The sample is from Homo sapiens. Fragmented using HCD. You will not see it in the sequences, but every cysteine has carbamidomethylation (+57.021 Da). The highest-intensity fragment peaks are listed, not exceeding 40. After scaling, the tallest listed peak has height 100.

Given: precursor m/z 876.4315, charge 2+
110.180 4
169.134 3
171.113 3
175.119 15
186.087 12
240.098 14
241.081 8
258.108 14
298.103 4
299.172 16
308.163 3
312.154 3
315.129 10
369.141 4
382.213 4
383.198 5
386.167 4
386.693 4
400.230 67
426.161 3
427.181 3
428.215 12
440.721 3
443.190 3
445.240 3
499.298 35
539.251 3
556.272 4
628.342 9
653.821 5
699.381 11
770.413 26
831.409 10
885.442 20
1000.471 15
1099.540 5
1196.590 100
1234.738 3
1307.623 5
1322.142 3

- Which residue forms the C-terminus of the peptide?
  Arginine (R).

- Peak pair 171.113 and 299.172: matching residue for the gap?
  The step is 128.059; glutamine (Q) has residue mass 128.059 and matches it.

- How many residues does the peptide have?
  Peptide length = 16 residues.

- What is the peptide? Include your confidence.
  1) IGQEQPVDDAAEVPQR (prob. 99%)

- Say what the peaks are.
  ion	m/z
y11	1196.59
y3	400.23
y4	499.30
y7	770.41
y8	885.44
b3	299.17
y1	175.12
y9	1000.47
int. QE	258.11
int. QE-H2O	240.10
b4	428.22
int. GQ	186.09
y6	699.38
int. GQE	315.13
y5	628.34
y10	1099.54
y12-NH3	1307.62
y12-H2O++	653.82
int. QEQ	386.17
b5	556.27
b5-NH3	539.25
b2	171.11
int. GQEQ	443.19
int. PVD	312.15
int. PVDD	427.18

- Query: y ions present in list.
  y1, y3, y4, y5, y6, y7, y8, y9, y10 and y11.

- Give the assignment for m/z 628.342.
  The identity of the m/z 628.342 peak is y5: the last 5 residues (EVPQR), charge 1+.

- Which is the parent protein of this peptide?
  Protein OS-9 (OS9, Q13438), residues 383 to 398.

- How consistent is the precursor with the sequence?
  Since the calculated m/z is 876.4316, the error works out to -0.1 ppm.